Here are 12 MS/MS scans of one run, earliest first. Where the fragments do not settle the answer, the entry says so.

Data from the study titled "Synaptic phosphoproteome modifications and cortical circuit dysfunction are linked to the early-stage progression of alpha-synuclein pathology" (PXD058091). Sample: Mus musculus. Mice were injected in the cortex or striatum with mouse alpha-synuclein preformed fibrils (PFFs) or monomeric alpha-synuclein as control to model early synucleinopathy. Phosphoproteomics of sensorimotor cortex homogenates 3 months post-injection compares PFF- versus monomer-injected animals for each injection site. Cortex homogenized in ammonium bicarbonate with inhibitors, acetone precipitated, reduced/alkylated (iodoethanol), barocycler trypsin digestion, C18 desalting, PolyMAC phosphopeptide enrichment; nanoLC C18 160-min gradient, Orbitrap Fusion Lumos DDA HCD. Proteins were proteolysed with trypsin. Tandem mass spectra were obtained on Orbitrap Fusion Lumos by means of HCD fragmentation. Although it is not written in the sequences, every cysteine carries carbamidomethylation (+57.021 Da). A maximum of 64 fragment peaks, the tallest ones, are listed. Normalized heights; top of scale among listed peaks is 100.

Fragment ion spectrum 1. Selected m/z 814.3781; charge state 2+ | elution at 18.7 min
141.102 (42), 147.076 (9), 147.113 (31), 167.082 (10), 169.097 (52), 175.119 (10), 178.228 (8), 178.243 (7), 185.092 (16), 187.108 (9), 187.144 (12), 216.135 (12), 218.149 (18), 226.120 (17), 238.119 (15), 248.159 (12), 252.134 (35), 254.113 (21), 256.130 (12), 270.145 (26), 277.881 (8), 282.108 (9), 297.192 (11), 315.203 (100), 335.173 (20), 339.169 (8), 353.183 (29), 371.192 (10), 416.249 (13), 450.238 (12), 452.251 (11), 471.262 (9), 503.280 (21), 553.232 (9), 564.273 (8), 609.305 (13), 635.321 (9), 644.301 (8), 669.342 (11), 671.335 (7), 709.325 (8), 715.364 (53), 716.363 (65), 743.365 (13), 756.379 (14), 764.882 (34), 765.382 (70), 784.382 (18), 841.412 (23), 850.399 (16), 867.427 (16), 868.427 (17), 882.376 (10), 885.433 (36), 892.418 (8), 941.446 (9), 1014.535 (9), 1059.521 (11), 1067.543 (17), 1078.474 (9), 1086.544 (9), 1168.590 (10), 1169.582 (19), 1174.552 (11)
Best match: unassigned

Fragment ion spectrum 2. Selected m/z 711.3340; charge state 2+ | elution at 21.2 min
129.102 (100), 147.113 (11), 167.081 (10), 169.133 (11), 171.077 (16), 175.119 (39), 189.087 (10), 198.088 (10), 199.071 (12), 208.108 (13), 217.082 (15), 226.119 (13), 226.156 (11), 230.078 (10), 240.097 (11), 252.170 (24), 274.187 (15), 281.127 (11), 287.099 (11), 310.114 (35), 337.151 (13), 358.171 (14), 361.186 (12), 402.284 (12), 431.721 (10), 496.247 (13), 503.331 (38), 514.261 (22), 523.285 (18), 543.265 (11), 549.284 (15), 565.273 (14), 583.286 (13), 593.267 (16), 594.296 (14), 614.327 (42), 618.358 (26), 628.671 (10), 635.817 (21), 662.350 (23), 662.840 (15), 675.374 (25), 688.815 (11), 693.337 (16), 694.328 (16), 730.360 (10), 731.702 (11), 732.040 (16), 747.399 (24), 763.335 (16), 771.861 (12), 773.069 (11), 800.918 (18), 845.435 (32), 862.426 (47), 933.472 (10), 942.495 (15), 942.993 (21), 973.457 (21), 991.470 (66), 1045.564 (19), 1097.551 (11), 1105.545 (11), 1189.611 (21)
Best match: unidentified

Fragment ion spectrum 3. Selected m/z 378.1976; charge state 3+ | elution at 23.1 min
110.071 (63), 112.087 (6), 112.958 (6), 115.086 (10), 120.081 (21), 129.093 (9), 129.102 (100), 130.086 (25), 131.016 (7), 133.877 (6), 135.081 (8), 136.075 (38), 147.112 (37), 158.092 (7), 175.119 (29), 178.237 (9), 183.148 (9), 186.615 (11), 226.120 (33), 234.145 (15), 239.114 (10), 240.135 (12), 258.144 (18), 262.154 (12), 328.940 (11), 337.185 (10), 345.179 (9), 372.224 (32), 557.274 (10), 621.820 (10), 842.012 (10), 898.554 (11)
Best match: unassigned

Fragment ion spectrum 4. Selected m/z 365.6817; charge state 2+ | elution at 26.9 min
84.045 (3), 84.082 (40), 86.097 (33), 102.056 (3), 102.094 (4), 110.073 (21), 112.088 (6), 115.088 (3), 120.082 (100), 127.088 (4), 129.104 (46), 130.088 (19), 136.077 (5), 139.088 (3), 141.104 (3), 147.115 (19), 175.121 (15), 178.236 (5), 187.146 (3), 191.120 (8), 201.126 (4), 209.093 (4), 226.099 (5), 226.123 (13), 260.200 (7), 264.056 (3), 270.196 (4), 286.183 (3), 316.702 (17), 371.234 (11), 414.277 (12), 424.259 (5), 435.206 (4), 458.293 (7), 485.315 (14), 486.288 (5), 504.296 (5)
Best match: no confident match

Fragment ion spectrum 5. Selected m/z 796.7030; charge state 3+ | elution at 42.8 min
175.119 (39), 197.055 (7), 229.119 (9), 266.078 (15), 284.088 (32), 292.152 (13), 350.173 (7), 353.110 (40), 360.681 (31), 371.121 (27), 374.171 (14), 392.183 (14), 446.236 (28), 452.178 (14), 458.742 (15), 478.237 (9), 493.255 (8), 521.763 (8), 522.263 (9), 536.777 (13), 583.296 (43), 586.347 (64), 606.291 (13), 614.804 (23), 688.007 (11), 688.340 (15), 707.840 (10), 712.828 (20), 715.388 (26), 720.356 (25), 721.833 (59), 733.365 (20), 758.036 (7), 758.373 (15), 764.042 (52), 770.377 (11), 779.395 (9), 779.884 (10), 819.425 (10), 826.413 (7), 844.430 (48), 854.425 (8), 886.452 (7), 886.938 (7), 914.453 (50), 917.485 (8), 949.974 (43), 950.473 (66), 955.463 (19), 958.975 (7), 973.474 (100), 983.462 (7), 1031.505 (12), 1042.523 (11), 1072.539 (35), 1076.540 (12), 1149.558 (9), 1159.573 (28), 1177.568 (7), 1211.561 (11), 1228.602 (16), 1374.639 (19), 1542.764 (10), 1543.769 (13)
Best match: not identified

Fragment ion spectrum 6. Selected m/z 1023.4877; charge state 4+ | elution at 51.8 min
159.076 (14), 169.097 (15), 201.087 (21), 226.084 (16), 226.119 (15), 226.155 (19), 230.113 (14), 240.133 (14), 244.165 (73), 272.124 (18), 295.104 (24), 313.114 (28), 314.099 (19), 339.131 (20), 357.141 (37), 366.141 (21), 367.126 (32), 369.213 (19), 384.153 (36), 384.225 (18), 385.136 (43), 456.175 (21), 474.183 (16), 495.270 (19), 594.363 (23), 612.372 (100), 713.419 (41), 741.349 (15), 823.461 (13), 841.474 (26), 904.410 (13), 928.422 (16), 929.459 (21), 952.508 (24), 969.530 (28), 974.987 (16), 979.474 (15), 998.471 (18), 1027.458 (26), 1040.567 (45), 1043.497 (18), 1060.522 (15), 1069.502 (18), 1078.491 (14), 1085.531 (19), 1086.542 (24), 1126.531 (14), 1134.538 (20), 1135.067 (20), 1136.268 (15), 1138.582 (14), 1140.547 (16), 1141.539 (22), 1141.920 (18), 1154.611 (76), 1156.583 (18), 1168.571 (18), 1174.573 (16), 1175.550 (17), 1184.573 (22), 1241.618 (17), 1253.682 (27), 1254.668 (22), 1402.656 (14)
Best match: ENSAAPS[Phospho]PGRPQSAS[Phospho]PAKEEQKSETLVNAQQTPLGTPK
Estimated probability: 55%
Runners-up: ENSAAPS[Phospho]PGRPQS[Phospho]ASPAKEEQKSETLVNAQQTPLGTPK [10%]; ENSAAPSPGRPQS[Phospho]AS[Phospho]PAKEEQKSETLVNAQQTPLGTPK [10%]; ENSAAPS[Phospho]PGRPQSASPAKEEQKS[Phospho]ETLVNAQQTPLGTPK [5%]
The peaks do not settle the modification site.
Fragment matches, assuming the first: 159.076 [internal SA] | 169.097 [internal AP] | 226.084 [b2-H2O] | 226.119 [internal PQ] | 226.155 [y2-H2O] | 230.113 [internal QT] | 240.133 [internal AAP] | 244.165 [y2] | 313.114 [b3-H2O] | 314.099 [b3-NH3] | 369.213 [internal TPLG] | 384.153 [b4-H2O] | 384.225 [y4-H2O] | 385.136 [b4-NH3] | 456.175 [b5-NH3] | 594.363 [y6-H2O] | 612.372 [y6] | 713.419 [y7] | 823.461 [y8-H2O] | 841.474 [y8] | 952.508 [y9-NH3] | 969.530 [y9] | 1027.458 [b20-H3PO4^2] | 1040.567 [y10] | 1086.542 [y30^3] | 1154.611 [y11] | 1174.573 [y32^3] | 1253.682 [y12]

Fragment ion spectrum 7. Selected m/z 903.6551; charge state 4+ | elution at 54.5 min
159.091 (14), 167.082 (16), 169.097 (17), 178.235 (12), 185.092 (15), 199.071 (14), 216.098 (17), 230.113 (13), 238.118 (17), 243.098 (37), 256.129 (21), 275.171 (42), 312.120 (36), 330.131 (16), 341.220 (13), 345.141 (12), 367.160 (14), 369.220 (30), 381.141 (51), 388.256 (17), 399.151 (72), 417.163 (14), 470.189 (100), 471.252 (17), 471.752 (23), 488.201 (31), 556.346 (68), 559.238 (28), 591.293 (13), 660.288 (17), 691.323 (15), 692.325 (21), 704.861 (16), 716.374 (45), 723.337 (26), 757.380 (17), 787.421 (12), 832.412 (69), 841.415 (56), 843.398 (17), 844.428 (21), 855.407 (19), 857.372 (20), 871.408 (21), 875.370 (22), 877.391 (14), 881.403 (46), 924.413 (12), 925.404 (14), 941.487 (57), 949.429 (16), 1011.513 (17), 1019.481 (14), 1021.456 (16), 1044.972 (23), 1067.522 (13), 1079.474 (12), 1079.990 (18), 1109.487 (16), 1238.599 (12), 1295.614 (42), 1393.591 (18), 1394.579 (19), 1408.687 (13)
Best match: [Acetyl]-AESSAATQSPSVSSSSSGAEPSALGGGGGS[Phospho]PGACPALGAK
Estimated probability: 99%
Monoisotopic mass: 3610.5730 Da
Fragment matches: 167.082 [internal SP-H2O] | 169.097 [internal PA] | 185.092 [internal SP] | 216.098 [internal QS] | 230.113 [internal TQ] | 238.118 [internal PSA-H2O] | 243.098 [b2] | 256.129 [internal PSA] | 275.171 [y3] | 312.120 [b3-H2O] | 330.131 [b3] | 345.141 [internal SGAE] | 388.256 [y4] | 399.151 [b4-H2O] | 417.163 [b4] | 470.189 [b5-H2O] | 471.252 [y10^2] | 488.201 [b5] | 556.346 [y6] | 559.238 [b6] | 591.293 [y14-H3PO4^2] | 660.288 [b7] | 704.861 [y17-H3PO4^2] | 716.374 [y7] | 787.421 [y8] | 832.412 [y20-H3PO4^2] | 844.428 [y9] | 857.372 [b9-H2O] | 875.370 [b9] | 881.403 [y20^2] | 941.487 [y10] | 1044.972 [y24-NH3^2] | 1067.522 [y12-H3PO4] | 1238.599 [y15-H3PO4] | 1295.614 [y16-H3PO4] | 1393.591 [y16] | 1408.687 [y17-H3PO4]

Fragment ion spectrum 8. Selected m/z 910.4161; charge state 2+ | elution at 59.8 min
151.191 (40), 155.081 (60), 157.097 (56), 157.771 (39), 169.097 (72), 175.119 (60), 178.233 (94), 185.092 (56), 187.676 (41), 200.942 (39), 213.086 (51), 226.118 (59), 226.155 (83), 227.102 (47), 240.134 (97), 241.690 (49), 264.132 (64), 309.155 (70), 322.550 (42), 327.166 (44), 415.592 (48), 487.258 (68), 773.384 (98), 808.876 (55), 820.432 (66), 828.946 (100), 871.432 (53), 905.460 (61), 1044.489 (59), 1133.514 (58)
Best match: not identified

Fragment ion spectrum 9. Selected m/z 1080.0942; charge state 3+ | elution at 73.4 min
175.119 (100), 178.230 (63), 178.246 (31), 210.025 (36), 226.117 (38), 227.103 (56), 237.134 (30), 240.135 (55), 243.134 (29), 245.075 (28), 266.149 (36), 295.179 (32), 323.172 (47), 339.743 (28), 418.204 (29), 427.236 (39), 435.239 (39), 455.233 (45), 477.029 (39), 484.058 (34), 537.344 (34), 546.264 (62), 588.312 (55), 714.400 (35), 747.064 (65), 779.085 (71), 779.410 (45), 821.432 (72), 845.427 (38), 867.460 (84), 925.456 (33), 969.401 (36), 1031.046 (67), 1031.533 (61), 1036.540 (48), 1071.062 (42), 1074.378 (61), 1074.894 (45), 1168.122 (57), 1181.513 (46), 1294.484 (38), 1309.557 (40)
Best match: unassigned

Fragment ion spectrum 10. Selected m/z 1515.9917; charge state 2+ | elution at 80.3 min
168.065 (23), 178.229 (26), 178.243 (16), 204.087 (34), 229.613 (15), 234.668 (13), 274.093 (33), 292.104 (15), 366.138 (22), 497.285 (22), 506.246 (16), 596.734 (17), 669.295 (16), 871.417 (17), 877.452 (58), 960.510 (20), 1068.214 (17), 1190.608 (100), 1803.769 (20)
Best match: not identified

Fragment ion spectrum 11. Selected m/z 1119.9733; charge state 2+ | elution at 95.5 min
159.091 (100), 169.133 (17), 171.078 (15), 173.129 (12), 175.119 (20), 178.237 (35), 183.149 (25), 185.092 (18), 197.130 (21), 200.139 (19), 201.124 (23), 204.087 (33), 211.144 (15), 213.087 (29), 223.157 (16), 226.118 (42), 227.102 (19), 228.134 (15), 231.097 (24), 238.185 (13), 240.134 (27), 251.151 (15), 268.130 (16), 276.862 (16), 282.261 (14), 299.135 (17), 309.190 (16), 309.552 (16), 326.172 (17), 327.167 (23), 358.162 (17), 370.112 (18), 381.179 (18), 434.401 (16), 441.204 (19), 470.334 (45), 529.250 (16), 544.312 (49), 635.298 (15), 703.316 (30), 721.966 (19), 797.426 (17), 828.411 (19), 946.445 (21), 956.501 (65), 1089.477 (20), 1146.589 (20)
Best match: no confident match

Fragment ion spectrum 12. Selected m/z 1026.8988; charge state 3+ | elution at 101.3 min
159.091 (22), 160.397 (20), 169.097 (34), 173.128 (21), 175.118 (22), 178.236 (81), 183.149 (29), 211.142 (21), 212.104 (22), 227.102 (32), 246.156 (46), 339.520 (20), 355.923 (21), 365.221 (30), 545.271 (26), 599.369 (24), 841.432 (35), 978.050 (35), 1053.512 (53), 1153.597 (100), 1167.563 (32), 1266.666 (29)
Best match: none found